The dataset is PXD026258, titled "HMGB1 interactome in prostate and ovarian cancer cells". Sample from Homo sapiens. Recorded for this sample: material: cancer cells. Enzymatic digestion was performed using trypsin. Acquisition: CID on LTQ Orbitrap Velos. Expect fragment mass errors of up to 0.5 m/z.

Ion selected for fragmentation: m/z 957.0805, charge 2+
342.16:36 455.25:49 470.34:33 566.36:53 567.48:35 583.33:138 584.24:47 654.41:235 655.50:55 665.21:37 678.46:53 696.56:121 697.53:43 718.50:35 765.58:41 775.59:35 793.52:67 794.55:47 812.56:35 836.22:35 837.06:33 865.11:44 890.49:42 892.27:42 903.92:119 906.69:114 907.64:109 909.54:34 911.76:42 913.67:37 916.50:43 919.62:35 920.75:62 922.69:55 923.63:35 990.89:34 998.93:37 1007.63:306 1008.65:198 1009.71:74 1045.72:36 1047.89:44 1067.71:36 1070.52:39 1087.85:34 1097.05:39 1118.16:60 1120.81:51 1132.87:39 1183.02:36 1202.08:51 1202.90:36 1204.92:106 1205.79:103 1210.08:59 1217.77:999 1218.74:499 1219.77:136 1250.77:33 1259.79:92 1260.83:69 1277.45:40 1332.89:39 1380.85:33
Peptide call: ILIQDIPLPGAQPPSILK [moderate, 75%]
Measured neutral mass: 1912.146 Da
Fragment annotation: 654.41 -> y6, 1007.63 -> y10, 1120.81 -> y11, 1217.77 -> y12, 583.33 -> b5, 696.56 -> b6, 793.52 -> b7, 906.69 -> b8, 1259.79 -> b12, 566.36 -> b5-NH3, 678.46 -> b6-H2O, 775.59 -> b7-H2O, 584.24 -> b5 isotope, 655.50 -> y6 isotope, 697.53 -> b6 isotope, 1008.65 -> y10 isotope, 1218.74 -> y12 isotope, 1260.83 -> b12 isotope